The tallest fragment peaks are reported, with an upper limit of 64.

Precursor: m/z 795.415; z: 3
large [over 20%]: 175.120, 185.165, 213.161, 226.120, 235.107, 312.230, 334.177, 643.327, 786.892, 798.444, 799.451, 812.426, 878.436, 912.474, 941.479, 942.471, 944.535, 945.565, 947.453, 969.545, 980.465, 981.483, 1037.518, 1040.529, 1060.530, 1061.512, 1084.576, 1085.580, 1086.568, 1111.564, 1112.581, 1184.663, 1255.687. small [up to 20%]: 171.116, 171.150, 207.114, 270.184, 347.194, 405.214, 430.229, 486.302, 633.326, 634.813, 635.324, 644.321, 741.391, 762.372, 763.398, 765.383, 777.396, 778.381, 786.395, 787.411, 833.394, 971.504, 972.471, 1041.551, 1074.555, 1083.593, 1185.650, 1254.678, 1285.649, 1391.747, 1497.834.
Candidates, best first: {"VLVIGM(+15.99)GNSGTDIAVEASH(+57.02)LAEK": "35%"}
Neutral mass: 2383.223 Da
Peak assignments: 185.165 = a2; 213.161 = b2; 270.184 = internal VIG; 312.230 = b3; 347.194 = y3; 741.391 = y6; 812.426 = y7; 878.436 = y17^2; 941.479 = y8; 980.465 = y19^2; 1040.529 = y9; 1111.564 = y10

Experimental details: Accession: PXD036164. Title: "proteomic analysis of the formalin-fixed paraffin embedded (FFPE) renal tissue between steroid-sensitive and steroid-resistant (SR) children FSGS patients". Origin (species): Homo sapiens. Pediatric focal segmental glomerulosclerosis patients were compared by steroid response to find proteins and pathways linked to steroid resistance. Formalin-fixed paraffin-embedded renal biopsies from steroid-sensitive and steroid-resistant patients were profiled by label-free LC-MS/MS proteomics. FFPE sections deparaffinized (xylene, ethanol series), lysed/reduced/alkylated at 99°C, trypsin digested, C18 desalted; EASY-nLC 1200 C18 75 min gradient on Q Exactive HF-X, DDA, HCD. Sample conditions: material: kidney biopsy, formalin-fixed paraffin-embedded; clinical group: focal segmental glomerulosclerosis (children). The peptides result from digestion with trypsin. Fragmentation technique: HCD.